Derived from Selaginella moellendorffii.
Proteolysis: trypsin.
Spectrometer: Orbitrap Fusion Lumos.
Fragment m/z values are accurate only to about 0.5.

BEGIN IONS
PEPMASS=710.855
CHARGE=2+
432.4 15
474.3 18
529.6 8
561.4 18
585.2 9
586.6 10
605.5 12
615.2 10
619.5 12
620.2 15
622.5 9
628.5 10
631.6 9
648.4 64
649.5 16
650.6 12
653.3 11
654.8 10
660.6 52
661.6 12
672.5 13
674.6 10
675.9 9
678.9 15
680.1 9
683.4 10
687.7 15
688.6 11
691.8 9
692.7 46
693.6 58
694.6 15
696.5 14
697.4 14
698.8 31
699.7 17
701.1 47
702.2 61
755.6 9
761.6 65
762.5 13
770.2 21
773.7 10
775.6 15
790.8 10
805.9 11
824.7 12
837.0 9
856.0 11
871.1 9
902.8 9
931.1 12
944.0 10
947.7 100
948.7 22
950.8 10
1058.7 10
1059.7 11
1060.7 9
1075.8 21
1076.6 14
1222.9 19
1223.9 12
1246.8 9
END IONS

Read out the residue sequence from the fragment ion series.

The 2+ precursor at m/z 710.855 corresponds to a neutral mass of 1419.695 Da.

We read the y series from the C-terminus, starting from water plus a proton (19.018):
y? 432.4: +413.4 = unidentified residues
y? 561.4: +129.0 = E
y? 648.4: +87.0 = S
y? 761.6: +113.2 = L/I
y? 947.7: +186.1 = W
y? 1075.8: +128.1 = K/Q
y? 1222.9: +147.1 = F
Last y ion to whole peptide (MH+): 197.8 = tentatively P + T, or V + V, order unknown

In the b series, reading runs from the N-terminus and begins at a proton (1.007):
b? 474.3: +473.3 = unidentified residues
b? 773.7: +299.4 = tentatively L/I + W, order unknown
b? 1246.8: +473.1 = unidentified residues
From the last b ion to the whole peptide (MH+, less water): 155.9 = R

From b 1246.8, y 432.4 and the neutral mass: 257.5 = tentatively A + W, or E + K/Q, or R + T, order unknown

Together the steps give [197.8 Da]F(K/Q)WLSE[257.5 Da]R, with each open stretch written as its mass. Leu and Ile weigh the same, so both are written L.

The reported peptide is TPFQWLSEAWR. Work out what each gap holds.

197.8: TP, 198.100 by calculation
257.5: AW, 257.116 by calculation
Its calculated mass is 1419.694 Da, and the precursor gives 1419.695.

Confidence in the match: 0.99
Annotation:
m/z 432.4: y3
m/z 561.4: y4
m/z 648.4: y5
m/z 761.6: y6
m/z 947.7: y7
m/z 1075.8: y8
m/z 1222.9: y9
m/z 474.3: b4
m/z 773.7: b6
m/z 1246.8: b10
m/z 755.6: b6-H2O
m/z 660.6: b5 or y10(2+)
m/z 702.2: p-H2O(2+)
m/z 649.5: y5 iso1
m/z 762.5: y6 iso1
m/z 948.7: y7 iso1
m/z 1076.6: y8 iso1
m/z 1223.9: y9 iso1